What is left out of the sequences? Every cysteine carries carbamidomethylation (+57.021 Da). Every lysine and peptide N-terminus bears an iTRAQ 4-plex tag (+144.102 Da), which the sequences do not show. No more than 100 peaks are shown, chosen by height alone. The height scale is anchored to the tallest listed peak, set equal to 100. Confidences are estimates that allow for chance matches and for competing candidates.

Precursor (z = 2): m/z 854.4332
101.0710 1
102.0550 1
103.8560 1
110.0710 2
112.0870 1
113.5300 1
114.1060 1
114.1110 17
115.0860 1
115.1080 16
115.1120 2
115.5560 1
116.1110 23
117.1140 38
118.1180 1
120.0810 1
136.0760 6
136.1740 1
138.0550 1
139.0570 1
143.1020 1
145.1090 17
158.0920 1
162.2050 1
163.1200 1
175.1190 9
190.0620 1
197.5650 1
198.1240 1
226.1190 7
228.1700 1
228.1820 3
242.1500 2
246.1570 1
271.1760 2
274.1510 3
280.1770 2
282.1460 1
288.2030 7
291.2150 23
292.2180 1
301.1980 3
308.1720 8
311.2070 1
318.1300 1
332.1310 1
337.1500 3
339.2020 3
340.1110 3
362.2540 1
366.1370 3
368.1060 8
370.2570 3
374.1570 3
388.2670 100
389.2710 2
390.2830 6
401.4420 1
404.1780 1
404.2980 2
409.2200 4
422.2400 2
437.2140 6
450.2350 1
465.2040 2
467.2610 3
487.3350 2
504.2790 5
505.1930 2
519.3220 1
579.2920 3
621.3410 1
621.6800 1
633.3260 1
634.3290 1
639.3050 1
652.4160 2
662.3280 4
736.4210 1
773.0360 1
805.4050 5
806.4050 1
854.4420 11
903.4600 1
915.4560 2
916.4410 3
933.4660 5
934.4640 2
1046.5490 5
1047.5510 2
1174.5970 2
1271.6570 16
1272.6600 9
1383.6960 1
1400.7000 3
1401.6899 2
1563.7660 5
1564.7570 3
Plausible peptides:
  YEPQIQATESEIR, probability 99%
Modifications: only the fixed ones
Chemical formula: C71[13C]3H118N19[15N]O26
Calculated mass: 1706.8597 Da
Error: -4.6 ppm
Matched intensity: 52%
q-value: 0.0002
Species: Mus musculus
Neutral mass: 1706.852 Da
Stretches of unproven order: A7-T8, S10-E11
Fragment ions: 175.1190: y1 | 288.2030: y2 | 504.2790: y4 | 633.3260: y5 | 805.4050: y7 | 933.4660: y8 | 1046.5490: y9 | 1174.5970: y10 | 1271.6570: y11 | 1400.7000: y12 | 308.1720: b1 | 437.2140: b2 | 662.3280: b4 | 903.4600: b6 | 158.0920: y1-NH3 | 271.1760: y2-NH3 | 915.4560: y8-H2O | 916.4410: y8-NH3 | 579.2920: y10-NH3(2+) | 280.1770: a1 | 409.2200: a2 | 634.3290: a4 | 854.4420: parent(2+) | 318.1300: internal TES | 339.2020: internal PQI | 467.2610: internal PQIQ | 101.0710: Imm-Q | 102.0550: Imm-E | 112.0870: Imm-R-NH3 | 136.0760: Imm-Y | 145.1090: intact tag | 114.1060: reporter ion | 114.1110: reporter ion | 115.1080: reporter ion | 115.1120: reporter ion | 116.1110: reporter ion | 117.1140: reporter ion | 118.1180: reporter ion+i | 806.4050: y7+i | 934.4640: y8+i | 1047.5510: y9+i | 1272.6600: y11+i

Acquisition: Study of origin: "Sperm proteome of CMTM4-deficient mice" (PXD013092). Species sampled: Mus musculus. The sample: material: sperm; itraq mix: Cmtm4 knockout and wild type. The digestion used trypsin. The mass spectrometer used for acquisition was Q Exactive.